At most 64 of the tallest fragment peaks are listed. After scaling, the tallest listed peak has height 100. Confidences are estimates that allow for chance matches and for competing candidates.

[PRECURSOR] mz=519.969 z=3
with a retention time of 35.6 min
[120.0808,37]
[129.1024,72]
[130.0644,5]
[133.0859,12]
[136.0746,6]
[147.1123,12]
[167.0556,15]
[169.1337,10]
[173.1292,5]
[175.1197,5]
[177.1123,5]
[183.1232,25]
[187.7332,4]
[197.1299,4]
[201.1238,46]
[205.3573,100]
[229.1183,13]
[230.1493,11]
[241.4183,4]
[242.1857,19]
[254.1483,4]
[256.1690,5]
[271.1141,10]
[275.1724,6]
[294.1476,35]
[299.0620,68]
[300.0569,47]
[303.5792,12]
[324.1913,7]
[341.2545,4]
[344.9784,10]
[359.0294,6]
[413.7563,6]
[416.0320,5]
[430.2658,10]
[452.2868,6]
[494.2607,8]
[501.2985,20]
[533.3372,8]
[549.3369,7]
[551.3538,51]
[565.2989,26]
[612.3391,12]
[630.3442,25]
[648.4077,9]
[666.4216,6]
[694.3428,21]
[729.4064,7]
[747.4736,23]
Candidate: EVLKVPVVEASLM[+15.9949]K (99%)
Elemental formula: C70H124N16O21S
Theoretical neutral mass: 1556.8848 Da
Intensity explained: 46%
Bond coverage: 7 of 13
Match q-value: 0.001
Species: Pyrococcus furiosus
Precursor neutral mass: 1556.885 Da
Matched peaks:
* 129.10 = y1-18
* 551.35 = b5-18
* 201.12 = a2
* 294.15 = y2
* 565.30 = y5
* 630.34 = y6-64
* 747.47 = b7-18
* 694.34 = y6
* 501.30 = y5-64
* 229.12 = b2
* 147.11 = y1
* 230.15 = y2-64
* 430.27 = y4-64
* 648.41 = b6-18
* 494.26 = y4
* 324.19 = b3-18
* 666.42 = b6
* 452.29 = b4-18
* 341.25 = int. VLK

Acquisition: This sample is of Pyrococcus furiosus origin. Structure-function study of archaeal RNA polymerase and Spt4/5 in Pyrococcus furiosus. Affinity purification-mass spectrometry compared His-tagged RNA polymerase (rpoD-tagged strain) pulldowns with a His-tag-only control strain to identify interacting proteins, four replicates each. Sample conditions: material: His-tag affinity eluate from cell lysate; genotype: His-tagged rpoD (RNA polymerase subunit D); treatment: pulldown bait: His-tagged RNA polymerase; time: 12 hours growth; medium: half-strength SME with yeast extract, peptone, pyruvate; setting: 95 °C, anaerobic. Proteolysis: trypsin. Instrument of acquisition: Q Exactive HF.